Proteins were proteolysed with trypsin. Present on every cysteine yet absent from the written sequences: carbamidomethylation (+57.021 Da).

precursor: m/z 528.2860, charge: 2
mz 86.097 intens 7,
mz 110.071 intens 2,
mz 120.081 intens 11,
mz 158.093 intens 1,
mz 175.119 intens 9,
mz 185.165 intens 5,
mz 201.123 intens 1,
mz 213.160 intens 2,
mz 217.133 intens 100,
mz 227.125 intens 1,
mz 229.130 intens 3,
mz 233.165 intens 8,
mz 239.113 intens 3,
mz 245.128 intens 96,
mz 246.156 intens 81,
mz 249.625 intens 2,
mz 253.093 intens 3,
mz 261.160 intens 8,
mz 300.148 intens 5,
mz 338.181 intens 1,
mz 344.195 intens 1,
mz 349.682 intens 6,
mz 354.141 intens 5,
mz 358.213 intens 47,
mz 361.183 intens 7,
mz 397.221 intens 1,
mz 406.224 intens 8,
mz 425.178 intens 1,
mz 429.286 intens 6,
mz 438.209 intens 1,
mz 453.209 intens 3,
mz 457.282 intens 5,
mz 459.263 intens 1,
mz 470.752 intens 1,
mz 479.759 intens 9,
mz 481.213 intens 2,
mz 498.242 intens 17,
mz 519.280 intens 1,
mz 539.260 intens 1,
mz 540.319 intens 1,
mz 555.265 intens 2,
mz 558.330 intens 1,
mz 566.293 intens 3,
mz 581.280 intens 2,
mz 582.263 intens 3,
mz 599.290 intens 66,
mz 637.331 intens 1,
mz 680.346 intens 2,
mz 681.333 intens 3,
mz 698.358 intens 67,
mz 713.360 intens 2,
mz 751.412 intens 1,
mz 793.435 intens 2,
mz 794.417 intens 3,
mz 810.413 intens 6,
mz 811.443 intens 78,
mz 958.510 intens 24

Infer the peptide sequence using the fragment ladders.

Neutral precursor mass: 1054.557 Da, from m/z 528.2860 at charge 2+.

y ladder (C-terminus first), start = water + proton (19.018):
y1 175.119: +156.101 = R
y2 246.156: +71.037 = A
y3 361.183: +115.027 = D
y4 498.242: +137.059 = H
y5 599.290: +101.048 = T
y6 698.358: +99.068 = V
y7 811.443: +113.085 = L/I
y8 958.510: +147.067 = F
Gap between the last y ion and the whole peptide (MH+): 97.05 = P

b ladder from the N-terminus, baseline proton = 1.007:
b2 245.128: +244.121 = perhaps F + P, or L/I + M (order unknown)
b3 358.213: +113.085 = L/I
b4 457.282: +99.069 = V
b5 558.330: +101.048 = T
b7 810.413: +252.083 = perhaps D + H (order unknown)
Last b ion to MH+ minus water: 227.14 = perhaps A + R, or L/I + N, or Q + V (order unknown)

The peptide that matches is PFLVTHDAR, with a calculated mass of 1054.556 Da. The mass differences alone cannot distinguish L from I.

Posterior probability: 0.99
Identified fragments: 217.133 a2; 245.128 b2; 246.156 y2; 811.443 y7; 698.358 y6; 599.290 y5; 358.213 b3; 958.510 y8; 498.242 y4; 120.081 imm(F); 175.119 y1; 479.759 y8++; 261.160 internal-FL; 406.224 y7++; 233.165 internal-FL-CO; 361.183 y3; 86.097 imm(L/I); 429.286 a4; 810.413 b7; 349.682 y6++; 300.148 y5++; 185.165 internal-LV-CO; 354.141 internal-THD; 457.282 b4; 239.113 internal-TH; 582.263 y5-NH3; 253.093 internal-HD; 453.209 internal-VTHD; 794.417 y7-NH3; 229.130 y2-NH3; 681.333 y6-NH3; 213.160 internal-LV; 680.346 y6-H2O; 249.625 y4++; 110.071 imm(H); 793.435 y7-H2O; 481.213 y4-NH3; 581.280 y5-H2O; 158.093 y1-NH3; 397.221 y7-H2O++; 540.319 b5-H2O; 558.330 b5; 338.181 internal-VTH; 470.752 y8-H2O++; 201.123 internal-VT; 425.178 internal-THDA; 519.280 prec-H2O++